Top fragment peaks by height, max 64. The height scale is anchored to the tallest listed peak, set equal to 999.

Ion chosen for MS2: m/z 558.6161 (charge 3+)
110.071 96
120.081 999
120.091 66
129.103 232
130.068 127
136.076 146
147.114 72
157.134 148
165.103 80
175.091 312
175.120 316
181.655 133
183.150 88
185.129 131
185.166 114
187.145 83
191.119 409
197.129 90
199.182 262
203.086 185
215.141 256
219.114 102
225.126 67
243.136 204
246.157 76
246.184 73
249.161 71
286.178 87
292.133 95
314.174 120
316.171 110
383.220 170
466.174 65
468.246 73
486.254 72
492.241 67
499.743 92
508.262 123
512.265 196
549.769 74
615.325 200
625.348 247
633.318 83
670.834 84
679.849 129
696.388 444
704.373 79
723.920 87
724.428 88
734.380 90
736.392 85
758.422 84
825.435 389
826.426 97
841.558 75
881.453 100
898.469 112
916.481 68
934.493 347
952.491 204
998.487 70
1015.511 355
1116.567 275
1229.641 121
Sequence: MALELTW(kyn)EALEHAR
ID confidence: strong
Formula: C73H116N20O23S
Calculated monoisotopic mass: 1672.8243 Da
Backbone bonds with an ion: 12 of 13
Organism: Mycobacterium tuberculosis
Order not shown by the fragments: M1-A2
Peak annotations: Imm-H 110.07; a2 175.09; y1 175.12; b2 203.09; y2 246.16; int(ALE) 314.17; b3 316.17; y3 383.22; y8-NH3^2 499.74; y8^2 508.26; y4 512.27; y9-H2O^2 549.77; y10^2 615.33; y5 625.35; y11-H2O^2 670.83; y11^2 679.85; y6 696.39; y12^2 736.39; y7 825.44; y8-NH3 998.49; y8 1015.51; y9 1116.57; y10 1229.64

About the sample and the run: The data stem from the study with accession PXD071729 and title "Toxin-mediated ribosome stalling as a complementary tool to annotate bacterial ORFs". Sample: Mycobacterium tuberculosis H37Rv. The enzyme used for digestion was trypsin. Measurements were performed with Orbitrap Eclipse as the instrument.